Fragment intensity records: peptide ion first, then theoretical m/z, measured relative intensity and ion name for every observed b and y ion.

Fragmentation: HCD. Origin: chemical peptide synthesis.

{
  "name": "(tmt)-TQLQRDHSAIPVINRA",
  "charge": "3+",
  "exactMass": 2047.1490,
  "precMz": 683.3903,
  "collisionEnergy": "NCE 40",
  "peaks": {"246.156": [0.11, "y2"], "331.218": [0.15, "b1"], "335.206": [0.05, "y6++"], "360.199": [0.09, "y3"], "428.764": [0.15, "b5++"], "459.276": [0.27, "b2"], "473.283": [0.10, "y4"], "486.277": [0.50, "b6++"], "554.807": [0.11, "b7++"], "572.361": [0.23, "b3"], "598.323": [0.34, "b8++"], "633.841": [0.85, "b9++"], "669.404": [1.00, "y6"], "690.383": [0.64, "b10++"], "700.419": [0.09, "b4"], "738.905": [0.18, "y13++"], "782.488": [0.27, "y7"], "788.444": [0.22, "b12++"], "853.525": [0.25, "y8"], "859.476": [0.06, "y15++"], "902.007": [0.13, "b14++"], "940.557": [0.25, "y9"], "1077.616": [0.31, "y10"], "1192.643": [0.10, "y11"]}
}

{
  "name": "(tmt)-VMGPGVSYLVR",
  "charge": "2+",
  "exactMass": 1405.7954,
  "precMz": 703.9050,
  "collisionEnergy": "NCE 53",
  "peaks": {"175.119": [1.00, "y1"], "274.187": [0.12, "y2"], "329.239": [0.92, "b1"], "387.271": [0.07, "y3"], "460.279": [0.40, "b2"], "517.301": [0.59, "b3"], "550.335": [0.03, "y4"], "614.353": [0.04, "b4"], "637.367": [0.03, "y5"], "671.375": [0.47, "b5"], "770.443": [0.09, "b6"], "793.457": [0.02, "y7"], "857.475": [0.06, "b7"], "890.509": [0.01, "y8"], "947.531": [0.02, "y9"], "1078.571": [0.02, "y10"]}
}

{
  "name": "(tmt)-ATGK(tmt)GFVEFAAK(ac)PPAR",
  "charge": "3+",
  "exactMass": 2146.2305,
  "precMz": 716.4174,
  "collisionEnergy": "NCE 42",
  "peaks": {"175.119": [0.64, "y1"], "220.634": [0.02, "y4++"], "246.156": [0.03, "y2"], "301.207": [0.39, "b1"], "343.209": [0.13, "y3"], "402.255": [0.16, "b2"], "408.771": [0.09, "b4++"], "437.282": [0.19, "b5++"], "440.262": [1.00, "y4"], "459.276": [0.07, "b3"], "510.816": [0.43, "b6++"], "560.350": [0.22, "b7++"], "610.367": [0.14, "y5"], "624.871": [0.52, "b8++"], "681.404": [0.19, "y6"], "698.405": [0.28, "b9++"], "733.924": [0.28, "b10++"], "752.441": [0.17, "y7"], "769.443": [0.13, "b11++"], "816.534": [0.02, "b4"], "844.988": [0.02, "y13++"], "854.495": [0.03, "b12++"], "873.499": [0.06, "y14++"], "899.510": [0.23, "y8"], "924.022": [0.07, "y15++"], "987.067": [0.03, "b15++"], "1020.624": [0.04, "b6"], "1028.552": [0.18, "y9"], "1119.693": [0.02, "b7"], "1127.621": [0.11, "y10"], "1248.735": [0.03, "b8"], "1274.689": [0.08, "y11"], "1331.711": [0.12, "y12"], "1395.804": [0.02, "b9"], "1466.841": [0.02, "b10"], "1537.878": [0.01, "b11"]}
}